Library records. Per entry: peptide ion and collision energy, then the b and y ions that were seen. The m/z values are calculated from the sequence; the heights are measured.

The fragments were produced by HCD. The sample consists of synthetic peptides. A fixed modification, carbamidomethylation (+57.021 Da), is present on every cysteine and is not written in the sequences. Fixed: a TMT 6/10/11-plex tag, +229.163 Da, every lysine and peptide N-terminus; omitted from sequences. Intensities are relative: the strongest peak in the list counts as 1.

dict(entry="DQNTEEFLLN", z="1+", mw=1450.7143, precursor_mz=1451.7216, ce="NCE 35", mz=[246.145,345.197,473.256,587.299,688.346,817.389,946.432,1093.500,1206.584,1319.668], intensity=[0.01,0.39,0.21,0.33,0.26,0.51,1.00,0.77,0.43,0.10], ion=["y2","b1","b2","b3","b4","b5","b6","b7","b8","b9"])

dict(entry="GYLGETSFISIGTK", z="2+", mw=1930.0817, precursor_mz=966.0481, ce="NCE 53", mz=[287.192,376.276,450.255,477.323,534.345,563.339,620.361,647.429,734.461,749.403,850.451,937.483], intensity=[1.00,0.13,0.65,0.04,0.09,0.23,0.21,0.01,0.01,0.20,0.07,0.04], ion=["b1","y1","b2","y2","y3","b3","b4","y4","y5","b5","b6","b7"])

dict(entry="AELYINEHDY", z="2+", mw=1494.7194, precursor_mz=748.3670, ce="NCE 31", mz=[182.081,297.108,301.207,430.250,434.167,543.334,563.210,600.317,657.830,677.253,706.397,790.337,819.481,933.524,953.400,1062.567,1066.484], intensity=[0.01,0.03,0.06,0.18,0.38,0.38,0.06,0.25,0.68,0.10,0.93,0.04,0.63,0.58,0.02,1.00,0.01], ion=["y1","y2","b1","b2","y3","b3","y4","b8++","b9++","y5","b4","y6","b5","b6","y7","b7","y8"])

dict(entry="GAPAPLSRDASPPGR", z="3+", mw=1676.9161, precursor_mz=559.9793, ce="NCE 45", mz=[175.119,213.627,232.140,287.192,329.193,358.229,426.246,455.282,471.741,490.298,513.278,526.319,547.811,576.810,583.330,584.315,626.846,660.855,699.342,736.456,752.409,942.475], intensity=[1.00,0.02,0.04,0.16,0.16,0.54,0.27,0.10,0.01,0.06,0.17,0.87,0.14,0.04,0.14,0.31,0.19,0.08,0.17,0.06,0.05,0.02], ion=["y1","y4++","y2","b1","y3","b2","y4","b3","y9++","b8++","y5","b4","b9++","y11++","b10++","y6","b11++","y13++","y7","b6","b14++","y9"])